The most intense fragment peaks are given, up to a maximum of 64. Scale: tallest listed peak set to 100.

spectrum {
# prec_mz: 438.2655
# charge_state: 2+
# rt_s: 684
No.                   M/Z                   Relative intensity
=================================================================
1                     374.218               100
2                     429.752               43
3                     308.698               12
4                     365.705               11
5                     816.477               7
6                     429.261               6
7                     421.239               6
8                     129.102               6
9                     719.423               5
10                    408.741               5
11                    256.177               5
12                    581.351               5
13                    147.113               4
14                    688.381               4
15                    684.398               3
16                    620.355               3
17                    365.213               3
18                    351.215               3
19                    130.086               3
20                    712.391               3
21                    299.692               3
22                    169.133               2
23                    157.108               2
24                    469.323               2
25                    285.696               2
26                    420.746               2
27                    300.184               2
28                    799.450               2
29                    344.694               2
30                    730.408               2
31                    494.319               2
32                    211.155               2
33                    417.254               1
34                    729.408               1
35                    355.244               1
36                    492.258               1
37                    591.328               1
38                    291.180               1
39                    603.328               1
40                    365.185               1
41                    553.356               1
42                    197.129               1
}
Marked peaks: [(147.113, "y1 +K"), (365.185, "y3 +SM"), (620.355, "y5 +VR"), (719.423, "y6 +V"), (256.177, "b2 +RV"), (355.244, "b3 +V"), (299.692, "b5++ +RS"), (365.213, "b6++ +M"), (129.102, "y1-H2O"), (130.086, "y1-NH3"), (603.328, "y5-NH3"), (494.319, "b4-NH3"), (581.351, "b5-NH3"), (291.180, "b5-NH3++"), (712.391, "b6-NH3"), (429.261, "p-H2O++"), (429.752, "p-NH3++")]
Proposed sequence: RVVRSMK [99%]
PTMs: none
Calculated mass: 874.5171 Da
Precursor mass error: -0.7 ppm
Explained intensity: 35%
Backbone bonds with an ion: 6 of 6
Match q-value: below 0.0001
Source protein: Eukaryotic translation initiation factor 3 subunit C (LOC113503061, A0A7E5WK01)
Measured neutral mass: 874.516 Da
Residues whose order the peaks leave open: none

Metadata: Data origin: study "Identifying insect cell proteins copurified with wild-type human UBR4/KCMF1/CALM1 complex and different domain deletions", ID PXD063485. The biological source of the sample is Trichoplusia ni. Experimental condition: strain: High Five cells; material: purified recombinant human UBR4/KCMF1/CALM1 complex with copurified insect proteins; extract: HisTrap affinity and size-exclusion purification. Peptides were generated by digestion with trypsin. The instrument in this experiment was Orbitrap Exploris 480; ions were fragmented by HCD.